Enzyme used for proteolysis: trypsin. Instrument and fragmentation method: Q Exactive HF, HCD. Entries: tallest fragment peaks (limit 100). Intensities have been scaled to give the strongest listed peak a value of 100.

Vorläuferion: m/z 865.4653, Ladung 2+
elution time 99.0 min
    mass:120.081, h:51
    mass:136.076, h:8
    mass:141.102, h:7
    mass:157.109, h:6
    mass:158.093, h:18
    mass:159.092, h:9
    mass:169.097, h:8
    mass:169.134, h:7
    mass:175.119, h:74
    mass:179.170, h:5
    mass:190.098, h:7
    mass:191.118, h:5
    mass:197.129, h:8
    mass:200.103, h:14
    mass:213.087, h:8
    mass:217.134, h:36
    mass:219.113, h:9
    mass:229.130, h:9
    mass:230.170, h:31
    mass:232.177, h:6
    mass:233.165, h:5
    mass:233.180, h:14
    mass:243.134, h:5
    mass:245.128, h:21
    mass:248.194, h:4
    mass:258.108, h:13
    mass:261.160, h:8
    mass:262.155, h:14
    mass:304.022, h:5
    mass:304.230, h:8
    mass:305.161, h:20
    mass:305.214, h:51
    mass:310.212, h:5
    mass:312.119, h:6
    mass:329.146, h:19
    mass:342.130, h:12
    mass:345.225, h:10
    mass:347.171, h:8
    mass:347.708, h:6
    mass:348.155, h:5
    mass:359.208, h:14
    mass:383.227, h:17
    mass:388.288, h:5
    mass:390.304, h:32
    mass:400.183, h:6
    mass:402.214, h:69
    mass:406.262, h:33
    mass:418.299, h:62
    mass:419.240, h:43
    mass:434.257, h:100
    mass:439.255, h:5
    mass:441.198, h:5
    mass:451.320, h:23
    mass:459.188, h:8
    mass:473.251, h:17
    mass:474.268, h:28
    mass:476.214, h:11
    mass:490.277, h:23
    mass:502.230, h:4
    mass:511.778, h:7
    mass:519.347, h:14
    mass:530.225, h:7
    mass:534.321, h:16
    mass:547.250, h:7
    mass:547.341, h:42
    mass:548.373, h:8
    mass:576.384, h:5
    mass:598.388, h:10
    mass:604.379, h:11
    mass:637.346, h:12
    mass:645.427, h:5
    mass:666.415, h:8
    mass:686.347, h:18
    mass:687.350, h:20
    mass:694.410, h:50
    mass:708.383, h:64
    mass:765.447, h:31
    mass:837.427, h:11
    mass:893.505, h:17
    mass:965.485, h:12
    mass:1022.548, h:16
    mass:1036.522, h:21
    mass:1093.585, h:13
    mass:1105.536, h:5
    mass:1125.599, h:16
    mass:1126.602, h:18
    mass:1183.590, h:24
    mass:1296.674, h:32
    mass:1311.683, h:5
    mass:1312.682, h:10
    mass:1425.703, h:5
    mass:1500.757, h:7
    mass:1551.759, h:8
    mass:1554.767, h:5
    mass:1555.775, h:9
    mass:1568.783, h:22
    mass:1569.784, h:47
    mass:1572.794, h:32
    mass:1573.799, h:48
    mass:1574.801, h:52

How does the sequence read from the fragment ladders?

The precursor ion (m/z 865.4653, charge 2+) has a neutral mass of 1728.916 Da.

y series, read from the C-terminus, starting from water plus a proton (19.018):
y1 175.119: +156.101 = R
y3 419.240: +244.121 = a gap that may be F + P, or L/I + M (this step gives no order)
y4 490.277: +71.037 = A
y5 637.346: +147.069 = F
y6 708.383: +71.037 = A
y7 837.427: +129.044 = E
y8 965.485: +128.058 = Q
y9 1036.522: +71.037 = A
y10 1183.590: +147.068 = F
y11 1296.674: +113.084 = L/I
MH+ minus the last y ion: 433.25 = E with the terminal +304.21

b-ion ladder, read starting at the N-terminus, from a single proton (1.007):
b1 434.257: +433.250 = E with the terminal +304.21
b2 547.341: +113.084 = L/I
b3 694.410: +147.069 = F
b4 765.447: +71.037 = A
b5 893.505: +128.058 = Q
b6 1022.548: +129.043 = E
b7 1093.585: +71.037 = A
b9 1311.683: +218.098 = a gap that may be A + F (this step gives no order)
Difference between MH+ less water and the last b ion: 400.23 = a gap (residues unknown)

Reading, N- to C-terminus: (tmtpro)-ELFAQEAFA[244.121]R (unresolved stretches are given as masses). Each L may be isoleucine.

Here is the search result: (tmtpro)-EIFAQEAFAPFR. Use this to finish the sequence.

244.121: PF, 244.121 by calculation
Its calculated mass is 1728.916 Da, and the precursor gives 1728.916.

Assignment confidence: 99%
Interpreted peaks: 175.119 y1 +R, 419.240 y3 +PF, 490.277 y4 +A, 637.346 y5 +F, 708.383 y6 +A, 837.427 y7 +E, 965.485 y8 +Q, 1036.522 y9 +A, 1183.590 y10 +F, 1296.674 y11 +I, 434.257 b1 +(tmtpro)-E, 547.341 b2 +I, 694.410 b3 +F, 765.447 b4 +A, 893.505 b5 +Q, 1022.548 b6 +E, 1093.585 b7 +A, 1311.683 b9 +FA, 157.109 y1-18, 158.093 y1-17, 305.161 y2-17, 402.214 y3-17, 473.251 y4-17, 406.262 a1, 519.347 a2, 666.415 a3, 141.102 int(AP-28), 169.097 int(AP), 191.118 int(FA-28), 200.103 int(AQ), 217.134 int(PF-28), 219.113 int(FA), 233.165 int(IF-28), 245.128 int(PF), 258.108 int(QE), 261.160 int(IF), 329.146 int(AQE), 347.171 int(FAQ), 348.155 int(EAF), 400.183 int(AQEA), 476.214 int(FAQE), 120.081 Imm-F, 305.214 tag ion